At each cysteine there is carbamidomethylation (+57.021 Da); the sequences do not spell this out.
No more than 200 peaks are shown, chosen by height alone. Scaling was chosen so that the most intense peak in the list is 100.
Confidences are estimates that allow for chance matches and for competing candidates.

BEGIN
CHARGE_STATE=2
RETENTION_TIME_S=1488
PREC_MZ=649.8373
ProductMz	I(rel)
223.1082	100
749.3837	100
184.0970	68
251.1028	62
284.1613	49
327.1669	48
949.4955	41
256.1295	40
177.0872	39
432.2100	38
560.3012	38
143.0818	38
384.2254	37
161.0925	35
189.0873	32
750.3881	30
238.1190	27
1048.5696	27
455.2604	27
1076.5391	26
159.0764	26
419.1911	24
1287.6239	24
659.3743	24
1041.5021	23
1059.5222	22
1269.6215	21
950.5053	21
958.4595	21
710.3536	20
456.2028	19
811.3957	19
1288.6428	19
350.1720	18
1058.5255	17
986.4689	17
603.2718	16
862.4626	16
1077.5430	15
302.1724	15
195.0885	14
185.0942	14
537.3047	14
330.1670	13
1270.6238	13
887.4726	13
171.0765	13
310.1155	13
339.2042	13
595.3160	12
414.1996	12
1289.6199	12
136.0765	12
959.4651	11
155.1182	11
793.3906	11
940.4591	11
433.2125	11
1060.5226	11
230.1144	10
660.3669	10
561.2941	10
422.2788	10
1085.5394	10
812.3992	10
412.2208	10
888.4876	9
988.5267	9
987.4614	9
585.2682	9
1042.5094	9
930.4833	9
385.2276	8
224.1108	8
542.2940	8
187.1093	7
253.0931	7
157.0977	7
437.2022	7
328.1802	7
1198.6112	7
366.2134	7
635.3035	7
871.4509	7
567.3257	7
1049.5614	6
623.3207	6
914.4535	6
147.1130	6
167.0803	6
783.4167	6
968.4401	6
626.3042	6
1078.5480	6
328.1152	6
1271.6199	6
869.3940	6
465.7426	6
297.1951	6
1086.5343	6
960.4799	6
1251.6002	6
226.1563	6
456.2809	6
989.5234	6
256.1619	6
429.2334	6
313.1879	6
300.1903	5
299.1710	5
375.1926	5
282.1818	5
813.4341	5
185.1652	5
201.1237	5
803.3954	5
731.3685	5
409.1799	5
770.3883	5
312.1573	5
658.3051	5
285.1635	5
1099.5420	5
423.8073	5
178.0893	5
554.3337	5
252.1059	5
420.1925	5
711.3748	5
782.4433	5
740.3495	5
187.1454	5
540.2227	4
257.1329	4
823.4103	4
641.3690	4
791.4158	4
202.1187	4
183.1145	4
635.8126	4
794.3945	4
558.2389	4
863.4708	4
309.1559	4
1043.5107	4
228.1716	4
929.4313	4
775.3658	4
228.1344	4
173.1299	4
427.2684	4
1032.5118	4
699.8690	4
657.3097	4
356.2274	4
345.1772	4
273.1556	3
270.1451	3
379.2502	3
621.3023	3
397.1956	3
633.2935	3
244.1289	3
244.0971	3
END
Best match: SYVSIPDDKFK
Match confidence: 99%
Competing matches: none
PTMs: none
Calculated mass: 1297.6554 Da
Error: +3.6 ppm
Backbone bonds with an ion: 7 of 10
Precursor neutral mass: 1297.660 Da
Assigned peaks:
Imm-Y	136.0765
y1	147.1130
a2	223.1082
a2 isotope	224.1108
b2	251.1028
b2 isotope	252.1059
internal VSI-18	282.1818
internal VSI	300.1903
internal PDD	328.1152
b3	350.1720
y6^2+	375.1926
b4-18	419.1911
b4-18 isotope	420.1925
y3	422.2788
b4	437.2022
y4	537.3047
y5-17	635.3035
y6-18	731.3685
y6	749.3837
y6 isotope	750.3881
y7	862.4626
y7 isotope	863.4708
y8	949.4955
y8 isotope	950.5053
y9	1048.5696

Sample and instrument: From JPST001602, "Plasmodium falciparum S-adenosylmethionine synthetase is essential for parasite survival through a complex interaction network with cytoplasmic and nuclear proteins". Recorded for this sample: organism: Plasmodium falciparum; strain: NF54; extract: streptavidin pull-down of biotinylated proteins; method: nanoLC-MS/MS Orbitrap Exploris 480 DDA positive mode. enzyme=trypsin. Fragmentation | HCD.